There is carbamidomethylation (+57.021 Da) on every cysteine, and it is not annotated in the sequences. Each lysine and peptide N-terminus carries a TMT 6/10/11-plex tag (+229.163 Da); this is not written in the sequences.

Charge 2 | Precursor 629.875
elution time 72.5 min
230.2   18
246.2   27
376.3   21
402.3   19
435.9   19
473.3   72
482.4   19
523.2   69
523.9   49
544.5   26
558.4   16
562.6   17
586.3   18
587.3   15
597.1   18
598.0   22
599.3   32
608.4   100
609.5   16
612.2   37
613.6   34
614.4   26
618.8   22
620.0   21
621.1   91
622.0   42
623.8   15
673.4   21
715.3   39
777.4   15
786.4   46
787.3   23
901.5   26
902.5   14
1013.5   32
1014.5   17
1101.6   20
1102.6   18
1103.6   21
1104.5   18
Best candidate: ENIEAPK
Estimated confidence: 95%
Chemical formula: C50[13C]8H97N11[15N]2O17 | Matched intensity: 29% | Bond coverage: 4 of 6 | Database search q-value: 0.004 | Protein: Myosin-binding protein H (MYBPH, Q13203)
Fragment assignments: 621.1 precursor-H2O++ | 473.3 y2 | 786.4 y5 or b5 | 715.3 b4 | 544.5 y3 | 376.3 y1 | 673.4 y4 | 586.3 b3 | 558.4 a3

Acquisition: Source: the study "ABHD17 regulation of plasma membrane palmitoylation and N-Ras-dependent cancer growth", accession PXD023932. Biological source: Homo sapiens. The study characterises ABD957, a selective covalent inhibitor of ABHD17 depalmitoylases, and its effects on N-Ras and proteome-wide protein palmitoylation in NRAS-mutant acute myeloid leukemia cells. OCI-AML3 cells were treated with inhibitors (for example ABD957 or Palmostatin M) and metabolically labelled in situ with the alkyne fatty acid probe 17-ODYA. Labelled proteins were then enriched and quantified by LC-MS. Sample conditions: strain: OCI-AML3; material: cells. Digestion: trypsin. These are CID spectra. The fragment scans are low resolution (about ±0.5 m/z).